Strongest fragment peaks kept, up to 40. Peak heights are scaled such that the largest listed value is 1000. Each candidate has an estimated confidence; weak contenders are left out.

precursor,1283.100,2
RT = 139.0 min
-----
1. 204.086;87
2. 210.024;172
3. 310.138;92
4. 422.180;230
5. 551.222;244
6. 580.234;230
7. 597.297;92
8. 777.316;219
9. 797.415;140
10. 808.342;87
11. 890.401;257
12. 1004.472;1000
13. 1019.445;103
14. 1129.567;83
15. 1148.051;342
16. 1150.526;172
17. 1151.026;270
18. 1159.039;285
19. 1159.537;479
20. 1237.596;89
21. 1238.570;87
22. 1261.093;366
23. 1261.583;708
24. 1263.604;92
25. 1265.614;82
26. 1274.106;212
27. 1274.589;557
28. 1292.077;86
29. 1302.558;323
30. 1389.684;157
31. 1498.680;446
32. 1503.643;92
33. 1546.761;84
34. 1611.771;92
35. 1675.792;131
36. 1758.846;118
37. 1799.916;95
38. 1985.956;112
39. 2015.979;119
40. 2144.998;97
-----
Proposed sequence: TFPPDLNFLPVPGEELPEEC(+57.02)SR + a sodium ion in place of a proton (+21.982 Da) (site open) (0.90)
From protein: Clustered mitochondria protein homolog (Cluh, Q5SW19)
Taxon: Mus musculus
Fragment assignments:
y3	422.180
y4	551.222
b5	580.234
y6	777.316
y7	890.401
y8	1019.445
y20-NH3²⁺	1150.526
y20-NH3²⁺ 13C	1151.026
y20²⁺	1159.039
y20²⁺ 13C	1159.537
precursor-NH3²⁺	1274.589
y11	1302.558
y13	1498.680
b14	1546.761
y14	1611.771
b15	1675.792
y15	1758.846
y17	1985.956

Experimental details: Species in the dataset: Homo sapiens and Mus musculus. Digestion protease: trypsin. Which instrument? Q Exactive.